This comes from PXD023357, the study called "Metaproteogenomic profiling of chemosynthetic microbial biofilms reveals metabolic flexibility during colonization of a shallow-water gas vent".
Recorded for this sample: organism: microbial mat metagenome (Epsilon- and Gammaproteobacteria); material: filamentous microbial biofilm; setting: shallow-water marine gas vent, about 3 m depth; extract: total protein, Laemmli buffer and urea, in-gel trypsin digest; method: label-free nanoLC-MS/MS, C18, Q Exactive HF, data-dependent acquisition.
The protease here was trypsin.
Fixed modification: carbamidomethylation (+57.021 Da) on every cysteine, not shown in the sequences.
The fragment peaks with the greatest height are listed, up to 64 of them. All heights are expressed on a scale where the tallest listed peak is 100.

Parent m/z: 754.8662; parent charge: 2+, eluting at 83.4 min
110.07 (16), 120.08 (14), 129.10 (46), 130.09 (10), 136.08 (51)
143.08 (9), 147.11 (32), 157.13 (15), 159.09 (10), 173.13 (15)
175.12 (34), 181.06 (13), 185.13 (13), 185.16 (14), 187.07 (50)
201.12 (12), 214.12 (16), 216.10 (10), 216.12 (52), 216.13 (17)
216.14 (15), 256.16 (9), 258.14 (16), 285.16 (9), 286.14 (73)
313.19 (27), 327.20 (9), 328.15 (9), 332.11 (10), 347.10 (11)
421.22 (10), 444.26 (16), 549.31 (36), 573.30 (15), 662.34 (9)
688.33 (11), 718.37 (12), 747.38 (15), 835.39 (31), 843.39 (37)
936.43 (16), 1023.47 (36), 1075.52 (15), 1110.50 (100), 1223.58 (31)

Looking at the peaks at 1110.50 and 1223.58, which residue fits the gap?
The residue matching the gap of 113.08 is leucine or isoleucine (L/I), residue mass 113.08.

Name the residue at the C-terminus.
Residue: arginine (R).

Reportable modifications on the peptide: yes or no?
No, nothing to report.

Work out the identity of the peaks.
1110.50 -> y10, 286.14 -> b3, 187.07 -> b2, 1023.47 -> y9, 175.12 -> y1, 835.39 -> y7, 1223.58 -> y11, 444.26 -> y4, 936.43 -> b9, 258.14 -> a3, 173.13 -> int IS-CO, 120.08 -> immonium F, 201.12 -> int IS, 688.33 -> y6

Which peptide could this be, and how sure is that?
GEVISSTFDEPATR
Confidence in the match: 99%

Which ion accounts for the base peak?
m/z 1110.50: y10, the last 10 residues (SSTFDEPATR), charge 1+.

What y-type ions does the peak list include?
y1, y4, y6, y7, y9, y10 and y11.

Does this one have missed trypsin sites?
No, none.